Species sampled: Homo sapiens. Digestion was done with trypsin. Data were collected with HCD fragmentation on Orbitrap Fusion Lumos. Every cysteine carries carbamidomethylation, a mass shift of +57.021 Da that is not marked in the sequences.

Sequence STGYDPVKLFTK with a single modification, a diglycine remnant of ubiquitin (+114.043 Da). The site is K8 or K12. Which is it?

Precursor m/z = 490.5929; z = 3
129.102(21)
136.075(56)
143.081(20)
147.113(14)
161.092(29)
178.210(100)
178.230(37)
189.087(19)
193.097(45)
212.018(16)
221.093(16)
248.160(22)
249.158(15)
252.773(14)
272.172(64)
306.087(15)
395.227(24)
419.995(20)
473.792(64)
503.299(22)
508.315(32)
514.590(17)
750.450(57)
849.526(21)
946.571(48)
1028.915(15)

It is on K8, making the peptide STGYDPVK(gg)LFTK. Supporting ion data: y2 at 248.160, y3 at 395.227 and y4 at 508.315. Fit: K8, not K12.

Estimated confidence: firm, 99%
Identified fragments: 129.102 -> y1-H2O, 136.075 -> Imm-Y, 147.113 -> y1, 161.092 -> a2, 189.087 -> b2, 193.097 -> int. GY-CO, 221.093 -> int. GY, 248.160 -> y2, 395.227 -> y3, 473.792 -> y7²⁺, 503.299 -> int. K(gg)LF, 508.315 -> y4, 750.450 -> y5, 849.526 -> y6, 946.571 -> y7